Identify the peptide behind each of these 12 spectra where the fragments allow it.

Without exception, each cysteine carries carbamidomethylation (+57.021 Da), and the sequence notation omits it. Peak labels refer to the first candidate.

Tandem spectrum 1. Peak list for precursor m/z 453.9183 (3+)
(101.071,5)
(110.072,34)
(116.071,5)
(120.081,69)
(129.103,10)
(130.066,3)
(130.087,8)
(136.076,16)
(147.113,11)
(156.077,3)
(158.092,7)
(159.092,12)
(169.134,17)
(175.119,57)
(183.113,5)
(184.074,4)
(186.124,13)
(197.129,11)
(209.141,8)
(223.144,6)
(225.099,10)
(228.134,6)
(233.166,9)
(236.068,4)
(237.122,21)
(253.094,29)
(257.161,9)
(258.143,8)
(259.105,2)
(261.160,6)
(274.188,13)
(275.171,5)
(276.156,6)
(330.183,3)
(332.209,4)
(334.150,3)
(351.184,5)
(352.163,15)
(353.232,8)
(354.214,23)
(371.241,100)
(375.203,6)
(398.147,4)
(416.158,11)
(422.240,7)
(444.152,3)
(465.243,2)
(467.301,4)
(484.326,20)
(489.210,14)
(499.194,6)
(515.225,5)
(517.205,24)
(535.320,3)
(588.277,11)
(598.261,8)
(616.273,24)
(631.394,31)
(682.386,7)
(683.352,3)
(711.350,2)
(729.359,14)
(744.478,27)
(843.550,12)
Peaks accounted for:
110.07	immonium H
120.08	immonium F
136.08	immonium Y
158.09	y1-NH3+
169.13	int PV-CO
175.12	y1+
186.12	y3++
197.13	int PV
225.10	int DH-CO
233.17	int LF-CO
237.12	a2+
253.09	int DH
257.16	y2-NH3+
259.11	b4++
261.16	int LF
274.19	y2+
352.16	int DHV
353.23	y3-H2O+
354.21	y3-NH3+
371.24	y3+
416.16	int YDH
465.24	int DHVL
467.30	y4-NH3+
484.33	y4+
489.21	a4+
499.19	b4-H2O+
515.23	int YDHV
517.21	b4+
588.28	a5+
598.26	b5-H2O+
616.27	b5+
631.39	y5+
711.35	b6-H2O+
729.36	b6+
744.48	y6+
843.55	y7+
Proposed peptide: TYDHVLFLPVR
Confidence in the match: 0.99
Elemental formula: C65H98N16O16
Explained intensity: 82%
Backbone bonds with an ion: 7 of 10
Species: Neurospora crassa
Precursor neutral mass: 1358.733 Da

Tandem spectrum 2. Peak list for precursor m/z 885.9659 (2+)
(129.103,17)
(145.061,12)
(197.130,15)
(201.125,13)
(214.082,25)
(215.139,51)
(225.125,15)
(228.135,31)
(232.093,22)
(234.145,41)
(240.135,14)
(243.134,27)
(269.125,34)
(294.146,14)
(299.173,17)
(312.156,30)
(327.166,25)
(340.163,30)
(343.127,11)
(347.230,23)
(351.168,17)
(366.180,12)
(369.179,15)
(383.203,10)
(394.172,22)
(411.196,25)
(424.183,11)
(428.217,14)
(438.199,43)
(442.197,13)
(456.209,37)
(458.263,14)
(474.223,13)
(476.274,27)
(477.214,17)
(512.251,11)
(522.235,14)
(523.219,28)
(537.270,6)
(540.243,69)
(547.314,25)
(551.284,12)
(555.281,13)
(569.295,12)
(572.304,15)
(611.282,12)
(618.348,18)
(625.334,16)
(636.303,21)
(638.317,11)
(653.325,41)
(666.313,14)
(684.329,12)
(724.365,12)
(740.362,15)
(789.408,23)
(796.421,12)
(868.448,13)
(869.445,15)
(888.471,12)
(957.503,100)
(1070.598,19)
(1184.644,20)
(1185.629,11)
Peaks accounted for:
129.10	y1-H2O+
145.06	int SG
201.13	int LS
214.08	int SGS-H2O
215.14	a2+
225.13	b2-H2O+
228.14	int LN
232.09	int SGS
234.15	y2+
243.13	b2+
269.13	int PGN
299.17	int NLA
312.16	b3-H2O+
340.16	int APGN
347.23	y3+
369.18	b4-H2O+
456.21	b5-H2O+
458.26	y4-H2O+
474.22	b5+
476.27	y4+
540.24	int PGNAAE
547.31	y5+
569.30	b6-H2O+
618.35	y6+
684.33	b7-NH3+
789.41	y8+
796.42	b8-H2O+
868.45	b9-NH3+
869.45	y9-NH3+
957.50	y10+
1070.60	y11+
1184.64	y12+
Proposed peptide: ELSGSLNLAPGNAAEISK
Confidence in the match: 0.99
Elemental formula: C75H127N21O28
Explained intensity: 61%
Backbone bonds with an ion: 11 of 17
Species: Neurospora crassa
Precursor neutral mass: 1769.917 Da

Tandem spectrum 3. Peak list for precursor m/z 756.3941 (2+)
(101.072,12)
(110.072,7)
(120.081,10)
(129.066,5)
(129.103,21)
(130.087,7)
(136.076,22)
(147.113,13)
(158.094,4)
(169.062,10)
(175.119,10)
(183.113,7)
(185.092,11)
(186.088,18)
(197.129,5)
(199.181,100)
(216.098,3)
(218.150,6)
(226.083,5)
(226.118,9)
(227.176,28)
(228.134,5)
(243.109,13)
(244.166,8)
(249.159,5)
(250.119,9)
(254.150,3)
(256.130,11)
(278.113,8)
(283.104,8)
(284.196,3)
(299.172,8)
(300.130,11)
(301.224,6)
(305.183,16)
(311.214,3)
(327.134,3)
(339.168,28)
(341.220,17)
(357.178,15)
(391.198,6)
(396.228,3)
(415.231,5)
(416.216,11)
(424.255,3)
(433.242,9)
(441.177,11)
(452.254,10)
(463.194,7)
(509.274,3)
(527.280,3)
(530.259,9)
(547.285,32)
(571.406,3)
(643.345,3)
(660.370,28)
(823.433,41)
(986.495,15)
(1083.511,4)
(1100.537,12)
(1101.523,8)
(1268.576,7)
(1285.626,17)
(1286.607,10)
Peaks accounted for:
101.07	immonium Q
129.10	y1-H2O+
130.09	y1-NH3+
136.08	immonium Y
147.11	y1+
158.09	int GQ-CO
186.09	int GQ
199.18	a2+
216.10	int QS
218.15	y2+
227.18	b2+
228.13	int LN
243.11	int QN
250.12	int NY-CO
278.11	int NY
284.20	b3+
299.17	int IGQ
300.13	int GQN
305.18	y3+
327.13	int YY
391.20	int YLN
415.23	y4-H2O+
416.22	y4-NH3+
433.24	y4+
441.18	int NYY
463.19	int GQNY
509.27	b5-NH3+
530.26	y5-NH3+
547.29	y5+
643.35	y6-NH3+
660.37	y6+
823.43	y7+
986.50	y8+
1083.51	y9-NH3+
1100.54	y9+
1285.63	y11+
Proposed peptide: LIGQNYYLNQSAK
Confidence in the match: 0.99
Elemental formula: C68H106N18O21
Explained intensity: 69%
Backbone bonds with an ion: 11 of 12
Species: Neurospora crassa
Precursor neutral mass: 1510.774 Da

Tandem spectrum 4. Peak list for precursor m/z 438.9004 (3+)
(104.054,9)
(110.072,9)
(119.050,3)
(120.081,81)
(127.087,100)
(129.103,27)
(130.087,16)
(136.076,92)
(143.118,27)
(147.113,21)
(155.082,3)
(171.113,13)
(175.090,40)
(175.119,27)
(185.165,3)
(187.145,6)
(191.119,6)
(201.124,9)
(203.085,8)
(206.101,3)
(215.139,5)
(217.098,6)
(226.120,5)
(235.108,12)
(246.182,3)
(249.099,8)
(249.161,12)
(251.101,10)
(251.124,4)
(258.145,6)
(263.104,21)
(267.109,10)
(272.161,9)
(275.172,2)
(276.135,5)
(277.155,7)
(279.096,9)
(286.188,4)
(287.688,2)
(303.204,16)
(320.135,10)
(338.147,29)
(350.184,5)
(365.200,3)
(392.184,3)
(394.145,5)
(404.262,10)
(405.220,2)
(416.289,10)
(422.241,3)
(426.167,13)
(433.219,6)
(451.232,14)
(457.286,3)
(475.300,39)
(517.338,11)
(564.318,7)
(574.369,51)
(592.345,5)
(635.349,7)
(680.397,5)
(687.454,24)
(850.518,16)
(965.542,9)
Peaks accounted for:
104.05	immonium M
120.08	immonium F
136.08	immonium Y
143.12	int VA-CO
171.11	int VA
175.09	a2+
175.12	y1+
203.09	b2+
235.11	int FD-CO
249.16	int YL-CO
251.10	int DY-CO
263.10	int FD
272.16	int VAT
277.16	int YL
279.10	int DY
286.19	y2-NH3+
287.69	y5++
392.18	int DYL
394.15	int MFD
404.26	y3+
426.17	int FDY
457.29	y4-H2O+
475.30	y4+
574.37	y5+
687.45	y6+
850.52	y7+
965.54	y8+
Proposed peptide: AMFDYLVATKR
Confidence in the match: 0.99
Elemental formula: C60H95N15O16S
Explained intensity: 59%
Backbone bonds with an ion: 8 of 10
Species: Neurospora crassa
Precursor neutral mass: 1313.679 Da

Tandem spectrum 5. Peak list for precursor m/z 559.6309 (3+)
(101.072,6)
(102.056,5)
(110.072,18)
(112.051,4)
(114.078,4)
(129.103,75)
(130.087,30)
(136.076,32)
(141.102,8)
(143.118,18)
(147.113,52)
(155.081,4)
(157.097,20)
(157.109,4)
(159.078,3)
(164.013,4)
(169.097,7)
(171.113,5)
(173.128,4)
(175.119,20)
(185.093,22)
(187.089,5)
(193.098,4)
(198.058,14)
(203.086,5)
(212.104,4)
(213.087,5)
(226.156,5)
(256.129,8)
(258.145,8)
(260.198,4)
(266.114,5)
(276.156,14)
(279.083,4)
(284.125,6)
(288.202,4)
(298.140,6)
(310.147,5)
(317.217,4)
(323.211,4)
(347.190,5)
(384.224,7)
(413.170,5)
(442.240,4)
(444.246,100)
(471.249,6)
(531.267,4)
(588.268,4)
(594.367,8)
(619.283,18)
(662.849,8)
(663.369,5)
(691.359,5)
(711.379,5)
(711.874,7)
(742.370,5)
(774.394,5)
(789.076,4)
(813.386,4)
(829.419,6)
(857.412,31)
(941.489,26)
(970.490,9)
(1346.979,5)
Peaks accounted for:
102.06	immonium E
157.10	a2+
157.11	y1-H2O+
175.12	y1+
185.09	b2+
256.13	b3+
310.15	y5++
471.25	y8++
619.28	y5+
662.85	y12++
711.38	y13++
711.87	y13++ iso1
941.49	y8+
Proposed peptide: SPAPPGTKPPKPESMR
Confidence in the match: 0.90
Elemental formula: C73H121N21O22S
Explained intensity: 21%
Backbone bonds with an ion: 6 of 15
Species: Neurospora crassa
Precursor neutral mass: 1675.871 Da

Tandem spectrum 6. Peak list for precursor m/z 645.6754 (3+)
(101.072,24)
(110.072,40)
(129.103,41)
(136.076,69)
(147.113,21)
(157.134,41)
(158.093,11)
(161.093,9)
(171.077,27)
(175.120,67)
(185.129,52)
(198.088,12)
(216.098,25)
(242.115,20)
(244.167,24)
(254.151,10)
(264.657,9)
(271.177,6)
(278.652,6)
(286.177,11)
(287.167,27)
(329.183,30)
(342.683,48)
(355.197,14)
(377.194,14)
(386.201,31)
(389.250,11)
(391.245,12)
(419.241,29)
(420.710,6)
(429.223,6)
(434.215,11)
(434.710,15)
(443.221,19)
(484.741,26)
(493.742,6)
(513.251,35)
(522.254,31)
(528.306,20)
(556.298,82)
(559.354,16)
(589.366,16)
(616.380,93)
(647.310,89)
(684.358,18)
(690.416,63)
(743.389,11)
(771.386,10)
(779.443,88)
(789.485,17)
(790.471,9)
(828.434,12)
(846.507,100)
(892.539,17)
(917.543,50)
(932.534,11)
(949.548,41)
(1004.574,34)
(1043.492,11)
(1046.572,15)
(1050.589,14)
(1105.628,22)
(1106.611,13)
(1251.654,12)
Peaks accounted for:
101.07	immonium Q
110.07	immonium H
136.08	immonium Y
157.13	int AL-CO
158.09	y1-NH3+
175.12	y1+
185.13	int AL
198.09	int QS-H2O
216.10	int QS
271.18	y2-NH3+
278.65	b4++
329.18	int GSAL
342.68	b5++
377.19	b6-H2O++
386.20	b6++
391.25	a3+
419.24	b3+
434.22	b7-H2O++
434.71	b7-NH3++
443.22	b7++
484.74	b8-H2O++
493.74	b8++
513.25	b9-H2O++
522.25	b9++
528.31	a4+
556.30	b4+
559.35	y5+
616.38	y6+
684.36	b5+
771.39	b6+
779.44	y7+
892.54	y8+
932.53	y9-NH3+
949.55	y9+
1043.49	b9+
1050.59	y10+
1251.65	y12+
Proposed peptide: RVYHQSNTGLYGSALIR
Confidence in the match: 0.99
Elemental formula: C85H135N27O25
Explained intensity: 61%
Backbone bonds with an ion: 11 of 16
Species: Neurospora crassa
Precursor neutral mass: 1934.004 Da

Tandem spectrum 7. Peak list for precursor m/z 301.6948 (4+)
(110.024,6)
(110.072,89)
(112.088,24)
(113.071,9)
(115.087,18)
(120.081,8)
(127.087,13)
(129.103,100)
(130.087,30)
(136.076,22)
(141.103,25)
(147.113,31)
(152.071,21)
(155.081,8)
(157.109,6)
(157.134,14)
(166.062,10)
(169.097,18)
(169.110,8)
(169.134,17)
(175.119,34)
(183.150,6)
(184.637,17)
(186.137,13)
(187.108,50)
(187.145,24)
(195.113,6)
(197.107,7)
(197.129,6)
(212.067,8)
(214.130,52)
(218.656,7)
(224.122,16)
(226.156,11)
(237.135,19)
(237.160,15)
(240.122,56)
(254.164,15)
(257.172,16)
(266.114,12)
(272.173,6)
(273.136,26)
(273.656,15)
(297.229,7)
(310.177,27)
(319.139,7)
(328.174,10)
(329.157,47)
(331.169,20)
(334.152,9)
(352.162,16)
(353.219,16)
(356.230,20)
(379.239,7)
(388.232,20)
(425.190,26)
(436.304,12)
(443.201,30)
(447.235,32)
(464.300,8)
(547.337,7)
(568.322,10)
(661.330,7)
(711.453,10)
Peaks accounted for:
112.09	immonium R-NH3
129.10	y1-H2O+
130.09	y1-NH3+
147.11	y1+
353.22	b10+++
356.23	y6++
379.24	b4-NH3+
711.45	y6+
Proposed peptide: AKPVPPRPITK
Confidence in the match: 0.60
Precursor neutral mass: 1202.750 Da

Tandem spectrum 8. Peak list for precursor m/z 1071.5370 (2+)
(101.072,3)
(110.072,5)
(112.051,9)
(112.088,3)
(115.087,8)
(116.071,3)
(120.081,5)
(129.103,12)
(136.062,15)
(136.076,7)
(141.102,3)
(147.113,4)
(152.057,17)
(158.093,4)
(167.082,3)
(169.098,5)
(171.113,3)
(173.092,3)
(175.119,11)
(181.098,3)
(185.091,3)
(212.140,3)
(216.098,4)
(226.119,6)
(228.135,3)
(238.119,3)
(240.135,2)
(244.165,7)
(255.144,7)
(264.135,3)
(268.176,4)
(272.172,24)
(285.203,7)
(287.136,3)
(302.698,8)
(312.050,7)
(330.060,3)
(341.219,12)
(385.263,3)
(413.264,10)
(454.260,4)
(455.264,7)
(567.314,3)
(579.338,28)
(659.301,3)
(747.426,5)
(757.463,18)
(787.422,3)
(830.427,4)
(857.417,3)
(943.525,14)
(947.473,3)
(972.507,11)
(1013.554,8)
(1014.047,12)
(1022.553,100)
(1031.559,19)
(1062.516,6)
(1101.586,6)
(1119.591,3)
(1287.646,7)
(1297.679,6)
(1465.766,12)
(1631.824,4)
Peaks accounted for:
101.07	immonium Q
112.09	immonium R-NH3
141.10	int PA-CO
158.09	y1-NH3+
169.10	int PA
175.12	y1+
226.12	int QP
240.14	int APA
255.14	y2-NH3+
268.18	b2-NH3+
272.17	y2+
285.20	b2+
385.26	y3+
413.26	b3+
579.34	b5-H3PO4+
659.30	b5-H2O+
747.43	b7-H3PO4+
757.46	y7+
830.43	b17-H3PO4++
943.53	y9+
1022.55	precursor-H3PO4++
1101.59	b11-H3PO4+
1287.65	b13-H3PO4+
1297.68	y13+
1465.77	y15+
1631.82	y17-H3PO4+
Proposed peptide: KRQPS[+79.9663]PAPAADADTSIAIPR
Confidence in the match: 0.90
Elemental formula: C88H149N28O32P
Explained intensity: 56%
Backbone bonds with an ion: 9 of 19
Species: Neurospora crassa
Precursor neutral mass: 2141.059 Da

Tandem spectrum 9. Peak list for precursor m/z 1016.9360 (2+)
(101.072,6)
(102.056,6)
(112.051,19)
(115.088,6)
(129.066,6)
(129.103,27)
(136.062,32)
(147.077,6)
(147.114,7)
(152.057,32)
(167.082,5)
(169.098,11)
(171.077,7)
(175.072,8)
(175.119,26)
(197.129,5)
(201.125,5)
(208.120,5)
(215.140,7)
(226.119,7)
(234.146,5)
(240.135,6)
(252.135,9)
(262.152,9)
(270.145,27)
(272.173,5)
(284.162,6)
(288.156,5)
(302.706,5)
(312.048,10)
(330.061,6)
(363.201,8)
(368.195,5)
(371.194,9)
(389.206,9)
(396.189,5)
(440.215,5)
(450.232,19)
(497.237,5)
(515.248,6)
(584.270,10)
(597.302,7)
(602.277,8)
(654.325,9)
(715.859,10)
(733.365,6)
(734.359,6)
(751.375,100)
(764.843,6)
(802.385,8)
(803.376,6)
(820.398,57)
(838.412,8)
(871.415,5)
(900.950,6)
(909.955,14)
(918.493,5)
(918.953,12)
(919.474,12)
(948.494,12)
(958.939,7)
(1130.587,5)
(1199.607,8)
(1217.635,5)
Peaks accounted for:
147.08	a2+
175.07	b2+
175.12	y1+
197.13	int LT-H2O
201.13	int SL
215.14	int LT
262.15	y2+
270.15	b3-H2O+
288.16	b3+
363.20	y3+
371.19	b4-H2O+
389.21	b4+
450.23	y4+
515.25	b6-H2O+
597.30	y5+
602.28	b7-H2O+
654.33	y6+
733.37	y7-H2O+
751.38	y7+
820.40	y8-H3PO4+
948.49	y9-H3PO4+
Proposed peptide: SSLTSGSS[+79.9663]SIKS[+79.9663]PGFSTSR
Confidence in the match: 0.30
Close rivals: SSLTSGS[+79.9663]SSIKS[+79.9663]PGFSTSR, 0.30; SSLTSGSSS[+79.9663]IKS[+79.9663]PGFSTSR, 0.30; SSLTS[+79.9663]GSSSIKS[+79.9663]PGFSTSR, 0.10
Positional isomers that this scan does not fully resolve.
Species: Neurospora crassa
Precursor neutral mass: 2031.857 Da

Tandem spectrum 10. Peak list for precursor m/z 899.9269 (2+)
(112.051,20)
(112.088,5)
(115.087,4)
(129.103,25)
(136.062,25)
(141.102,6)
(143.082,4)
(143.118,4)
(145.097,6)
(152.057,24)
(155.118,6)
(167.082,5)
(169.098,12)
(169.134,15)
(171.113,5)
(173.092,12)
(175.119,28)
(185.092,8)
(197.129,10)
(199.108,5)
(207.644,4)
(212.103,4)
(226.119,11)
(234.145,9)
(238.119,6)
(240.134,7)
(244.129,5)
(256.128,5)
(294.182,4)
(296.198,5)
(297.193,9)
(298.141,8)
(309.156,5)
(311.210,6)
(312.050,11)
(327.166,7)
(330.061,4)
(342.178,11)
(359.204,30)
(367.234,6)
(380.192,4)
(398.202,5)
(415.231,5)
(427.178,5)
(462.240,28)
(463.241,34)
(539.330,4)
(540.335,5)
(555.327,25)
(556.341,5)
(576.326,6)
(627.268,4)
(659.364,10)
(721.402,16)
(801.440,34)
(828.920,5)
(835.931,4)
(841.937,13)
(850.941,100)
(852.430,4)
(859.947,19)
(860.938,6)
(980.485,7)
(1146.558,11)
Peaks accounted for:
112.09	immonium R-NH3
115.09	a2+
143.08	b2+
175.12	y1+
226.12	b3-H2O+
244.13	b3+
294.18	int PVP
327.17	b4-H2O+
342.18	y3-NH3+
359.20	y3+
398.20	b5-H2O+
555.33	y5+
721.40	y7-H3PO4+
850.94	precursor-H3PO4++
980.49	b10+
1146.56	b12-H3PO4+
Proposed peptide: AATTAFSSSRPS[+79.9663]PVPSR
Confidence in the match: 0.90
Elemental formula: C73H120N23O28P
Explained intensity: 37%
Backbone bonds with an ion: 6 of 16
Species: Neurospora crassa
Precursor neutral mass: 1797.839 Da

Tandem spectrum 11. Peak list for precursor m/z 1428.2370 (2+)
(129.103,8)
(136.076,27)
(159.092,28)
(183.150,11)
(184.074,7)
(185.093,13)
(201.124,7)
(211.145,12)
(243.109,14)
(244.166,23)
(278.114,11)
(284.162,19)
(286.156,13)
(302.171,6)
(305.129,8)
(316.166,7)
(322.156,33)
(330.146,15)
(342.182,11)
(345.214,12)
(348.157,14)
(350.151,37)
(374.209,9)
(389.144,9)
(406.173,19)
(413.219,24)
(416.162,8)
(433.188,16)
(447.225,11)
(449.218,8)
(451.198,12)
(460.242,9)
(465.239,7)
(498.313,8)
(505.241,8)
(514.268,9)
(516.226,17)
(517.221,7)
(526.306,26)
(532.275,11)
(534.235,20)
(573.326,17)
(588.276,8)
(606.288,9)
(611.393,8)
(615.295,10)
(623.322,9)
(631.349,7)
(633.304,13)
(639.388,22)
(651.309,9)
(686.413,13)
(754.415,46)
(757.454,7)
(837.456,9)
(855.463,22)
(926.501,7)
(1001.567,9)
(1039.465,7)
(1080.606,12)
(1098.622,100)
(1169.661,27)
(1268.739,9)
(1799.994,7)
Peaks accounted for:
129.10	y1-H2O+
136.08	immonium Y
159.09	immonium W
183.15	int PI-CO
201.12	int TV
211.15	int PI
243.11	int NQ
244.17	y2+
278.11	int YN
284.16	int TTV-H2O
302.17	int TTV
316.17	int PFA
322.16	a2+
342.18	int PPF
345.21	y3+
350.15	b2+
374.21	int PIY
406.17	int YNQ
413.22	int APPF
433.19	b3-H2O+
451.20	b3+
460.24	y4+
465.24	int YTTV
505.24	int VYNQ
526.31	int PPFAL
532.28	int PIYSA
534.24	b4-H2O+
573.33	y5+
623.32	a5+
631.35	int PIYSAV
633.30	b5-H2O+
639.39	int PPFALL
651.31	b5+
686.41	y6+
757.45	y7+
1001.57	y9+
1039.47	b8-NH3+
1080.61	y10-H2O+
1098.62	y10+
1169.66	y11+
1268.74	y12+
1799.99	y17+
Proposed peptide: WYTTVYNQPIYSAVAPPFALLDTPK
Confidence in the match: 0.99
Elemental formula: C138H199N29O37
Explained intensity: 72%
Backbone bonds with an ion: 14 of 24
Species: Neurospora crassa
Precursor neutral mass: 2854.459 Da

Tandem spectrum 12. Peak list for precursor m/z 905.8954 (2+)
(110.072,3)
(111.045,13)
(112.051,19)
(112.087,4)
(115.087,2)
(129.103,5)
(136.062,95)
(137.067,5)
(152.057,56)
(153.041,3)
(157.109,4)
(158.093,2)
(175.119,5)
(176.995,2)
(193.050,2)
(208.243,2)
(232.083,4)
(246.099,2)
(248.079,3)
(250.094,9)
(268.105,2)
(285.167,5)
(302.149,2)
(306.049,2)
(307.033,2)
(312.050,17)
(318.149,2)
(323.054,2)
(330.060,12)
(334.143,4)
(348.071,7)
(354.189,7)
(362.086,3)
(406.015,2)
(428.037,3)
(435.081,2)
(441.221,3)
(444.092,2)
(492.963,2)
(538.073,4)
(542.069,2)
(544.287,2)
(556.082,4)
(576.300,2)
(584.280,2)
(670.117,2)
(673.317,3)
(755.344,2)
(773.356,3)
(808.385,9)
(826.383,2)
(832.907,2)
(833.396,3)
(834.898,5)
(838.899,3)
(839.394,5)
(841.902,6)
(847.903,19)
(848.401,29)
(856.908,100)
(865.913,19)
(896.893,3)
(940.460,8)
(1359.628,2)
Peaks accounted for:
112.09	immonium R-NH3
157.11	y1-H2O+
158.09	y1-NH3+
175.12	y1+
285.17	b2+
302.15	y3-NH3+
354.19	b3-H3PO4+
441.22	b4-H3PO4+
544.29	y6+
584.28	y7-NH3+
773.36	b8-H3PO4+
826.38	y11-NH3+
856.91	precursor-H3PO4++
896.89	precursor-H2O++
940.46	y12+
1359.63	y17+
Proposed peptide: RQS[+79.9663]SSSGTPGGGAGPGASGR
Confidence in the match: 0.80
Precursor neutral mass: 1809.776 Da

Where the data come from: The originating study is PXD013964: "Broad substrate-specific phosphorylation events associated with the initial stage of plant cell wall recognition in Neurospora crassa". The sample derives from Neurospora crassa. Enzymatic digestion was performed using trypsin. Tandem mass spectra were obtained on Q Exactive.